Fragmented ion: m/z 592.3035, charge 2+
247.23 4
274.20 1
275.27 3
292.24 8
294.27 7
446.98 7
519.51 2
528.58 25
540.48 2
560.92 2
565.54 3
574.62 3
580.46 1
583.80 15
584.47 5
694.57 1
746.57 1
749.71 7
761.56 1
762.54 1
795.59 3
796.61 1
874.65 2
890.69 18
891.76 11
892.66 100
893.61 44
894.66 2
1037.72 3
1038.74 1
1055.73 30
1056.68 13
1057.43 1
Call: KYPTEAAEFK (99%)
Formula: C55H82N12O17; Monoisotopic mass: 1182.5921 Da; Share of listed intensity explained: 88%; Observed mass: 1182.592 Da; Order taken from the database: T4-E5, F9-K10
Peaks accounted for:
294.27 y2
565.54 y5
795.59 y7
892.66 y8
446.98 y8^2
1055.73 y9
528.58 y9^2
292.24 b2
761.56 b7
890.69 b8
874.65 y8-H2O
275.27 b2-NH3
583.80 p-H2O^2
796.61 y7 isotope
891.76 b8 isotope
893.61 y8 isotope
1056.68 y9 isotope

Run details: Sample organism: Selaginella moellendorffii. Sample conditions: run type: fraction series; material: green tissue; extract: native protein extract, size exclusion chromatography; fraction: SEC fraction 26. The peptides result from digestion with trypsin. The spectra were recorded on Orbitrap Fusion Lumos. MS2 resolution: low (0.5 m/z tolerance).